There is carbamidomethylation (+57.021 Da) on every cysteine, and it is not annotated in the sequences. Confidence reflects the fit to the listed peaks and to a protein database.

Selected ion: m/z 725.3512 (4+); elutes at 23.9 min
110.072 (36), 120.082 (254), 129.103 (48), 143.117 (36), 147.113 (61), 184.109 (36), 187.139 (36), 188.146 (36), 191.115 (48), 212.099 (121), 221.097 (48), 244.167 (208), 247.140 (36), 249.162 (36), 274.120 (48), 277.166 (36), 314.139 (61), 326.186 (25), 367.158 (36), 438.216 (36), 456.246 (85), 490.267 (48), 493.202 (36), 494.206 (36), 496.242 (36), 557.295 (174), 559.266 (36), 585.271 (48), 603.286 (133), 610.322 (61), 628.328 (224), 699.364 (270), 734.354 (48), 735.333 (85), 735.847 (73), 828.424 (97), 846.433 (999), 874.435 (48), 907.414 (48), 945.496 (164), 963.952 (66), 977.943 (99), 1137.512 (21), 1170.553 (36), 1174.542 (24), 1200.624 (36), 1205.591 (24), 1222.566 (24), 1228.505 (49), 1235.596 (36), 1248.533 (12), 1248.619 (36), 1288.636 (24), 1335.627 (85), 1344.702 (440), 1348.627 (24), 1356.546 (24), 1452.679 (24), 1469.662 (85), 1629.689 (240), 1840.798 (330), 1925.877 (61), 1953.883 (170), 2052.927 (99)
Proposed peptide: FSEEYKSGHYQLCPNIVFAATPDPK
P(correct): 99%
Other contenders: none close
Modified residues: only the fixed ones
Error: +2.2 ppm
Matched intensity: 64%
Bond coverage: 13 of 24
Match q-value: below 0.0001
Precursor neutral mass: 2897.376 Da
Interpreted peaks: 110.072 (H immonium) | 120.082 (F immonium) | 129.103 (y1-18) | 147.113 (y1) | 244.167 (y2) | 274.120 (int LC) | 456.246 (y4) | 493.202 (b4) | 557.295 (y5) | 610.322 (y6-18) | 628.328 (y6) | 699.364 (y7) | 735.333 (b12(2+)) | 828.424 (y8-18) | 846.433 (y8) | 945.496 (y9) | 1228.505 (b10) | 1469.662 (b12) | 1629.689 (b13) | 1840.798 (b15) | 1925.877 (a16) | 1953.883 (b16) | 2052.927 (b17)

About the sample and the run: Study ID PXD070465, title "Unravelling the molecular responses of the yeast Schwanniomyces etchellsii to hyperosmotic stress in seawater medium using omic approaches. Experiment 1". Conditions of this sample: organism: Schwanniomyces etchellsii; strain: CECT 11406; material: yeast cells. The protease used was trypsin. Measured on TripleTOF 6600+.